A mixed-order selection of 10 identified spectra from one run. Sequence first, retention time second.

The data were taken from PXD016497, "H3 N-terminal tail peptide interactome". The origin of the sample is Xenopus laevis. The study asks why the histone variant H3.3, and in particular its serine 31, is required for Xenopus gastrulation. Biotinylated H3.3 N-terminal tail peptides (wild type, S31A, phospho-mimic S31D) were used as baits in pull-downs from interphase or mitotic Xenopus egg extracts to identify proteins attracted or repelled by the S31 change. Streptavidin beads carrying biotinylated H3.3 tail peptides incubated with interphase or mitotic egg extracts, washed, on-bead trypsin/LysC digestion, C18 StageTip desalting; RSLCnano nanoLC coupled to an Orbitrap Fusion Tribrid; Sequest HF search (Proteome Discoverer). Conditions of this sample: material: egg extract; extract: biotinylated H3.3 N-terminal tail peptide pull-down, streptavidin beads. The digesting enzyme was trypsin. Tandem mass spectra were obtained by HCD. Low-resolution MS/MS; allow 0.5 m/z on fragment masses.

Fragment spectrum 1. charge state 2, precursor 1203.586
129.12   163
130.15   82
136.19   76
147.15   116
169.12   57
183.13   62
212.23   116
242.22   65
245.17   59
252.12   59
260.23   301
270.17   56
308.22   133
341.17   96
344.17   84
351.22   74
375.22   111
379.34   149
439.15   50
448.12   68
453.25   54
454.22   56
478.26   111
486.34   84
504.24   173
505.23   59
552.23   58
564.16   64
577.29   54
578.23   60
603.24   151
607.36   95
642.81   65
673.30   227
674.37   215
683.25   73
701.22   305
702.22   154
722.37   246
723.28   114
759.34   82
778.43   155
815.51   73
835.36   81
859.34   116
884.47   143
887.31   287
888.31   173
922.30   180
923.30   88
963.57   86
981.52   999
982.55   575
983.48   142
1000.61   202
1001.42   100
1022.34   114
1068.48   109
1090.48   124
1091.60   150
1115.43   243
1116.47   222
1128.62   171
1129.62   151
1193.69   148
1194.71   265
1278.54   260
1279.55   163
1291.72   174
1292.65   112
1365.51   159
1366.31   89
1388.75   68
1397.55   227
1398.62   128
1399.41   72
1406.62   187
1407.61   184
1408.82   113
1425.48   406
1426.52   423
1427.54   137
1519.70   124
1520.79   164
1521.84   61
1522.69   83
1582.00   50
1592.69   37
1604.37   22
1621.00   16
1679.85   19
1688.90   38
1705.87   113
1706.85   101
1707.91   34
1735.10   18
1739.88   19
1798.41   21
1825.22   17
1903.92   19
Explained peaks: 147.15 is y1, 260.23 is y2, 375.22 is y3, 504.24 is y4, 603.24 is y5, 674.37 is y6, 884.47 is y8, 981.52 is y9, 1128.62 is y10, 1291.72 is y11, 1406.62 is y12, 1519.70 is y13, 1705.87 is y14, 564.16 is b5, 701.22 is b6, 887.31 is b7, 1115.43 is b9, 1278.54 is b10, 1425.48 is b11, 1522.69 is b12, 129.12 is y1-H2O, 242.22 is y2-H2O, 963.57 is y9-H2O, 1388.75 is y12-H2O, 1688.90 is y14-NH3, 683.25 is b6-H2O, 673.30 is a6, 859.34 is a7, 1397.55 is a11, 1194.71 is precursor-H2O++, 136.19 is Imm-Y, 505.23 is y4 M+1, 702.22 is b6 M+1, 888.31 is b7 M+1, 982.55 is y9 M+1, 1129.62 is y10 M+1, 1279.55 is b10 M+1, 1292.65 is y11 M+1, 1426.52 is b11 M+1, 1706.85 is y14 M+1
Proposed sequence: FSEAEHWLDYFPPLAVEDLK (99%)
Retention time: 105.2 min

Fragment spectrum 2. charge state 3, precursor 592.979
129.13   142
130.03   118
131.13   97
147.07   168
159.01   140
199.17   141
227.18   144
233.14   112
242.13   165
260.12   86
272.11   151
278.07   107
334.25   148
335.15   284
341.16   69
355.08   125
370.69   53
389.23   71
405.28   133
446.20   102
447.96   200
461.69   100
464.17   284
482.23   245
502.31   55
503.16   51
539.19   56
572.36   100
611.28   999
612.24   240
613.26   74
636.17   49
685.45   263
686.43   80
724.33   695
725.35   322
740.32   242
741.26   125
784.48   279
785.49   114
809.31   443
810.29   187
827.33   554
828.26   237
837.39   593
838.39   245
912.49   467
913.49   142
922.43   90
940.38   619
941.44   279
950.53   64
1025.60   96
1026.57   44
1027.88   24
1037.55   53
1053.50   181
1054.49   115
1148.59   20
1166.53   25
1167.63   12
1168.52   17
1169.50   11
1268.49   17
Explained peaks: 147.07 is y1, 278.07 is y2, 335.15 is y3, 464.17 is y4, 724.33 is y6, 837.39 is y7, 950.53 is y8, 1037.55 is y9, 272.11 is b2, 482.23 is b4, 242.13 is b4++, 740.32 is b6, 370.69 is b6++, 827.33 is b7, 940.38 is b8, 1053.50 is b9, 129.13 is y1-H2O, 260.12 is y2-H2O, 446.20 is y4-H2O, 809.31 is b7-H2O, 405.28 is b7-H2O++, 922.43 is b8-H2O, 461.69 is b8-H2O++, 341.16 is a3, 611.28 is y5 or b5, 725.35 is y6 M+1, 741.26 is b6 M+1, 810.29 is b7-H2O M+1, 828.26 is b7 M+1, 838.39 is y7 M+1, 941.44 is b8 M+1, 1054.49 is b9 M+1
Proposed sequence: DRPIEESLLLFEGMK (99%)
Retention time: 85.7 min

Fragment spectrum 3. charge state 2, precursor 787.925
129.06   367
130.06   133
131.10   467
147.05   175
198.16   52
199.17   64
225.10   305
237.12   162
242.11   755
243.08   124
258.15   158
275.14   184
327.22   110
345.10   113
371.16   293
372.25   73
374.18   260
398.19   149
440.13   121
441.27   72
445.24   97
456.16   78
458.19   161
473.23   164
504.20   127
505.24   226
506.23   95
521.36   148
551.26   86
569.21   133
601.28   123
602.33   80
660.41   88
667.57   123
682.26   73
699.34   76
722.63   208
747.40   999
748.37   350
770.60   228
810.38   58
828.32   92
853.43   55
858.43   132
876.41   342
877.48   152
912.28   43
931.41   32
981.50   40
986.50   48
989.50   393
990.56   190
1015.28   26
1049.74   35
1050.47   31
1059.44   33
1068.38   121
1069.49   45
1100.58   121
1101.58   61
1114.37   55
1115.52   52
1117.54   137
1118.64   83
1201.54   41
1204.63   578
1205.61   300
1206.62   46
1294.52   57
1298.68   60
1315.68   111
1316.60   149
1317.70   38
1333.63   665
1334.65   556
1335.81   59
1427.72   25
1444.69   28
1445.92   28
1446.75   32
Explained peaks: 147.05 is y1, 275.14 is y2, 374.18 is y3, 521.36 is y4, 747.40 is y6, 876.41 is y7, 989.50 is y8, 1117.54 is y9, 1204.63 is y10, 1333.63 is y11, 667.57 is y11++, 242.11 is b2, 371.16 is b3, 458.19 is b4, 699.34 is b6, 828.32 is b7, 1201.54 is b10, 129.06 is y1-H2O, 258.15 is y2-NH3, 504.20 is y4-NH3, 858.43 is y7-H2O, 1100.58 is y9-NH3, 1315.68 is y11-H2O, 1316.60 is y11-NH3, 1444.69 is y12-NH3, 225.10 is b2-NH3, 440.13 is b4-H2O, 569.21 is b5-NH3, 682.26 is b6-NH3, 810.38 is b7-H2O, 372.25 is b3 M+1, 748.37 is y6 M+1, 877.48 is y7 M+1, 990.56 is y8 M+1, 1101.58 is y9-NH3 M+1, 1118.64 is y9 M+1, 1205.61 is y10 M+1, 1317.70 is y11-NH3 M+1, 1334.65 is y11 M+1
Proposed sequence: LQESQLEPEFVKK (99%)
Retention time: 34.2 min

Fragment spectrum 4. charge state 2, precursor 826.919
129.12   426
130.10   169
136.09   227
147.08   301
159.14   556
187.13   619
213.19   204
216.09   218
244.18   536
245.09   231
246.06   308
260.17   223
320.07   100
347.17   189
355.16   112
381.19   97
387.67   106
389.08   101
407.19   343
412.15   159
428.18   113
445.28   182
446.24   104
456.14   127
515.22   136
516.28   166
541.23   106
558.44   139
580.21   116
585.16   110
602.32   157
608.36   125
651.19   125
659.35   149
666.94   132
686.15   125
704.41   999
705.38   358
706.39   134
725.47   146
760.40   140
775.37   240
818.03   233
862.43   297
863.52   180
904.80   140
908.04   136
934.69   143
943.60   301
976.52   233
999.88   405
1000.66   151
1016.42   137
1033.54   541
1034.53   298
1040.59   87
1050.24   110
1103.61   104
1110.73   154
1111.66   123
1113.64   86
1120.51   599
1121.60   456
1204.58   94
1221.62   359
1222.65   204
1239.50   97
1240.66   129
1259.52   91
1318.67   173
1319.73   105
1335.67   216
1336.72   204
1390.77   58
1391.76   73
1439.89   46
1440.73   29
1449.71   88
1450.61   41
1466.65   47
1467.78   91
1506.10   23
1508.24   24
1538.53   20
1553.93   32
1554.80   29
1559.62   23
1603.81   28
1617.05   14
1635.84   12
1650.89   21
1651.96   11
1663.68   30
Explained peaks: 147.08 is y1, 260.17 is y2, 407.19 is y3, 704.41 is y6, 775.37 is y7, 862.43 is y8, 976.52 is y9, 1033.54 is y10, 1120.51 is y11, 1221.62 is y12, 1335.67 is y13, 1466.65 is y14, 187.13 is b2, 129.12 is y1-H2O, 1204.58 is y12-NH3, 1318.67 is y13-NH3, 1449.71 is y14-NH3, 515.22 is b5-H2O, 516.28 is b5-NH3, 159.14 is a2, 602.32 is b6-H2O or y12-H2O++, 659.35 is b7-H2O or y13-H2O++, 818.03 is precursor-H2O++, 705.38 is y6 M+1, 863.52 is y8 M+1, 1034.53 is y10 M+1, 1121.60 is y11 M+1, 1222.65 is y12 M+1, 1319.73 is y13-NH3 M+1, 1336.72 is y13 M+1, 1450.61 is y14-NH3 M+1
Proposed sequence: SVMNTSGNSAPSLFLK (99%)
Retention time: 58.0 min

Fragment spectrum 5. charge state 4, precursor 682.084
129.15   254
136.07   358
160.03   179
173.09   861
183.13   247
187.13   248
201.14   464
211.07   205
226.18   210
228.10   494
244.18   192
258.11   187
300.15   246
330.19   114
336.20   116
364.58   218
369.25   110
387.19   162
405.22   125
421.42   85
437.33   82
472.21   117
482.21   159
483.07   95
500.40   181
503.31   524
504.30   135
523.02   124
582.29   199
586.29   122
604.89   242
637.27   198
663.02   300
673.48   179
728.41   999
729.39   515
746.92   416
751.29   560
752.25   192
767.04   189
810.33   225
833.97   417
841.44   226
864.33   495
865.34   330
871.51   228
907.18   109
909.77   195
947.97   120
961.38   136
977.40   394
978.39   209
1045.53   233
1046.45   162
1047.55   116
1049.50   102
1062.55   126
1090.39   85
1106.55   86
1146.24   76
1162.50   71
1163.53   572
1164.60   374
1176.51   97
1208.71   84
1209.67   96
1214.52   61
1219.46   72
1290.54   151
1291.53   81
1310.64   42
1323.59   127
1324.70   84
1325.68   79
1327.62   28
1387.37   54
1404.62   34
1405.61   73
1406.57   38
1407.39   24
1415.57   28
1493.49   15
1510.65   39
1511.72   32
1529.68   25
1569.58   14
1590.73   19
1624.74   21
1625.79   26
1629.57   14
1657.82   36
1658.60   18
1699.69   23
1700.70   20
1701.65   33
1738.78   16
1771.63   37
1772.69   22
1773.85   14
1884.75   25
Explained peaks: 503.31 is y5, 728.41 is y7, 841.44 is y8, 421.42 is y8++, 1045.53 is y10, 1208.71 is y11, 604.89 is y11++, 1323.59 is y12, 767.04 is y20+++, 1214.52 is y21++, 871.51 is y23+++, 228.10 is b2, 472.21 is b8++, 1884.75 is b16, 1290.54 is b23++, 129.15 is y1-H2O, 201.14 is y2-NH3, 211.07 is b2-NH3, 810.33 is b7-H2O, 136.07 is Imm-Y, 504.30 is y5 M+1, 729.39 is y7 M+1, 1046.45 is y10 M+1, 1324.70 is y12 M+1
Proposed sequence: LNAEEDRNMDTIDYGFLPKPTSAK (99%)
Retention time: 54.8 min

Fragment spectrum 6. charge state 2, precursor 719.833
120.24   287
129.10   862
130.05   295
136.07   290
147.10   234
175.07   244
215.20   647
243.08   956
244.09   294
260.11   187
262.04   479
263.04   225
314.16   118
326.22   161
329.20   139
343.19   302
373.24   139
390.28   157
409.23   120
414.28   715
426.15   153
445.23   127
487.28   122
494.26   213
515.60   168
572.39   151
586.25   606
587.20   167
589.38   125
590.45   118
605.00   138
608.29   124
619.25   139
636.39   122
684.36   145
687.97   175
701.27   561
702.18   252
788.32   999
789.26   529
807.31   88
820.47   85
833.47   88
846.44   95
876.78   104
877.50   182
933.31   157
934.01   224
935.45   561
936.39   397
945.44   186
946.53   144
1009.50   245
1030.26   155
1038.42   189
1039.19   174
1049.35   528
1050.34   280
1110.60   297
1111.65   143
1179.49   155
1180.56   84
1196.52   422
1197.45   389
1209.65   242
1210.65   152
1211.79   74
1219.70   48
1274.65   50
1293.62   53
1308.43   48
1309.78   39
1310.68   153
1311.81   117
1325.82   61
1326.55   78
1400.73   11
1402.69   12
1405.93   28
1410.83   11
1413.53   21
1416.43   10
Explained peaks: 175.07 is y1, 343.19 is y3, 414.28 is y4, 586.25 is y6, 701.27 is y7, 788.32 is y8, 935.45 is y9, 1049.35 is y10, 1196.52 is y11, 243.08 is b2, 390.28 is b3, 1179.49 is y11-NH3, 1308.43 is y12-NH3, 487.28 is b4-NH3, 215.20 is a2, 587.20 is y6 M+1, 702.18 is y7 M+1, 789.26 is y8 M+1, 936.39 is y9 M+1, 1050.34 is y10 M+1, 1180.56 is y11-NH3 M+1, 1197.45 is y11 M+1
Proposed sequence: LEFNFSDGDAPAR (99%)
Retention time: 55.3 min

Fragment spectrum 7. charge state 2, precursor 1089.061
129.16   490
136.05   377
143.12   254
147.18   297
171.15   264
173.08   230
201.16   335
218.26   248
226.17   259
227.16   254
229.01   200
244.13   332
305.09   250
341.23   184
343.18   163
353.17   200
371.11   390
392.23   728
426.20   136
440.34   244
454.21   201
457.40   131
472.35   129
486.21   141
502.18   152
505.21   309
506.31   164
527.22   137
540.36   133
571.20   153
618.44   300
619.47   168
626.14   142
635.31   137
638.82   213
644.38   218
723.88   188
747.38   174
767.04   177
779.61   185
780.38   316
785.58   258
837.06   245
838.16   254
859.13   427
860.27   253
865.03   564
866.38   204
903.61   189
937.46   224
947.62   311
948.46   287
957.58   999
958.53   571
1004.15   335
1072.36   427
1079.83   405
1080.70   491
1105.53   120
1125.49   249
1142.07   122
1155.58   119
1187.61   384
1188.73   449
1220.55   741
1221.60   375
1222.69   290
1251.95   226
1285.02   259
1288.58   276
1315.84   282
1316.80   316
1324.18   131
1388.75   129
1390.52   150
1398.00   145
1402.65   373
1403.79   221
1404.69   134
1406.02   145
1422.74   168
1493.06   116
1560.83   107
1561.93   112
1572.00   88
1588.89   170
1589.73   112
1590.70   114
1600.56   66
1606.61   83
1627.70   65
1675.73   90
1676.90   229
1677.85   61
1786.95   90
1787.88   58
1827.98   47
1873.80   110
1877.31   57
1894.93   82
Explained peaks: 147.18 is y1, 218.26 is y2, 305.09 is y3, 392.23 is y4, 505.21 is y5, 618.44 is y6, 957.58 is y9, 1072.36 is y10, 1187.61 is y11, 1315.84 is y12, 1402.65 is y13, 1588.89 is y14, 1675.73 is y15, 947.62 is y17++, 1004.15 is y18++, 171.15 is b2, 371.11 is b4, 502.18 is b5, 1105.53 is b10, 1220.55 is b11, 780.38 is b14++, 837.06 is b15++, 129.16 is y1-H2O, 201.16 is y2-NH3, 353.17 is b4-H2O, 571.20 is b6-H2O, 143.12 is a2, 343.18 is a4, 747.38 is a7, 1079.83 is precursor-H2O++, 958.53 is y9 M+1, 1221.60 is b11 M+1, 1403.79 is y13 M+1, 1589.73 is y14 M+1
Proposed sequence: GILSMSWSKDDPELLLSSAK (99%)
Retention time: 83.5 min

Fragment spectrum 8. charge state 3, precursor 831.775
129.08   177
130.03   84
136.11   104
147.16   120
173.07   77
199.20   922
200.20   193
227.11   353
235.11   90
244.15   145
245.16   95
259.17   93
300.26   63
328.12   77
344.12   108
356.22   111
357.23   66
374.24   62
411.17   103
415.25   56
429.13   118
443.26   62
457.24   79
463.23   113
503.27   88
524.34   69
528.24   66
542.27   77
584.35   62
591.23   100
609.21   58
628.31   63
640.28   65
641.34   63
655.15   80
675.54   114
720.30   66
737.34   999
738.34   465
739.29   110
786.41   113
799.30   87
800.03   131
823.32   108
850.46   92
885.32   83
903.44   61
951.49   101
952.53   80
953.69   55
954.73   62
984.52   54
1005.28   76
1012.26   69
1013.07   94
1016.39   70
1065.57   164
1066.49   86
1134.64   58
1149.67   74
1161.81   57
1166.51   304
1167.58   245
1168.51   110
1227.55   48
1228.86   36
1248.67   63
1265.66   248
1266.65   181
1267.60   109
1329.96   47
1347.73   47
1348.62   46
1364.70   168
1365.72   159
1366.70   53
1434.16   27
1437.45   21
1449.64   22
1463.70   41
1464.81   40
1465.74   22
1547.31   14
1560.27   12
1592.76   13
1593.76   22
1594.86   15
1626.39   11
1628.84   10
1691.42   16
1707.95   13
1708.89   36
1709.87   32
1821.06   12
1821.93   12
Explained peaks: 147.16 is y1, 374.24 is y3, 503.27 is y4, 640.28 is y5, 737.34 is y6, 850.46 is y7, 951.49 is y8, 1065.57 is y9, 1166.51 is y10, 1265.66 is y11, 1364.70 is y12, 1463.70 is y13, 1592.76 is y14, 1707.95 is y15, 1821.06 is y16, 1005.28 is y18++, 227.11 is b2, 356.22 is b3, 786.41 is b7, 129.08 is y1-H2O, 720.30 is y6-NH3, 1248.67 is y11-NH3, 1347.73 is y12-NH3, 199.20 is a2, 328.12 is a3, 457.24 is a4, 738.34 is y6 M+1, 1066.49 is y9 M+1, 1167.58 is y10 M+1, 1266.65 is y11 M+1, 1348.62 is y12-NH3 M+1, 1365.72 is y12 M+1, 1464.81 is y13 M+1, 1821.93 is y16 M+1
Proposed sequence: LIEESTIDEVVVTNTIPHEVQK (99%)
Retention time: 69.6 min

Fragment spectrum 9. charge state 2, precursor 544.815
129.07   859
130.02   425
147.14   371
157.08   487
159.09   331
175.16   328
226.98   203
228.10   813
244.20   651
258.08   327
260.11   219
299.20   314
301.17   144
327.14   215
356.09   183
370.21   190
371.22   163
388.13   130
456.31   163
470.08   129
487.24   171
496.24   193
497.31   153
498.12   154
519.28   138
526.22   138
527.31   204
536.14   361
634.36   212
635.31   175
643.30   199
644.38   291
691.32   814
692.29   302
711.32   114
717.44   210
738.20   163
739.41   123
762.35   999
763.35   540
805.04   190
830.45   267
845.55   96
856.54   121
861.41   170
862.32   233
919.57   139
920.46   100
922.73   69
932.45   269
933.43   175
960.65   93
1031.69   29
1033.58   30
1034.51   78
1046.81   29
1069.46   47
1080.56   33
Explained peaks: 175.16 is y1, 388.13 is y4, 487.24 is y5, 634.36 is y6, 691.32 is y7, 762.35 is y8, 861.41 is y9, 932.45 is y10, 1031.69 is y11, 157.08 is b2, 228.10 is b3, 327.14 is b4, 129.07 is a2, 299.20 is a4, 370.21 is a5 or y4-H2O, 536.14 is precursor-H2O++, 692.29 is y7 M+1, 763.35 is y8 M+1, 933.43 is y10 M+1
Proposed sequence: GVAVAGFVGVGR (99%)
Retention time: 50.6 min

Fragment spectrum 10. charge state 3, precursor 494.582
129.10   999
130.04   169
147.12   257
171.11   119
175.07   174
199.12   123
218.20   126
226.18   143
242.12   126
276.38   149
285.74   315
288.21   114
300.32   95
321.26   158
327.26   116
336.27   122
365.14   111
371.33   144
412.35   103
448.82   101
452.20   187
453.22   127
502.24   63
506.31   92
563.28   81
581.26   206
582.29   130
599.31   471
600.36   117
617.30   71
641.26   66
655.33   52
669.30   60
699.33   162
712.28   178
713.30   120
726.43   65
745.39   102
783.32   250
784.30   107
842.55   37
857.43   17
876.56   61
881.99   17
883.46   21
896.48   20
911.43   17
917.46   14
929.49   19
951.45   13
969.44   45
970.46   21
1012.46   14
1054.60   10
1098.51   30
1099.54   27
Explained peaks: 147.12 is y1, 218.20 is y2, 365.14 is y3, 452.20 is y4, 581.26 is y5, 712.28 is y6, 783.32 is y7, 969.44 is y9, 1098.51 is y10, 199.12 is b2, 699.33 is b7, 129.10 is y1-H2O, 563.28 is y5-H2O, 883.46 is b9-H2O, 171.11 is a2, 784.30 is y7 M+1, 970.46 is y9 M+1
Proposed sequence: TPGKESVAMESFAK (99%)
Retention time: 16.4 min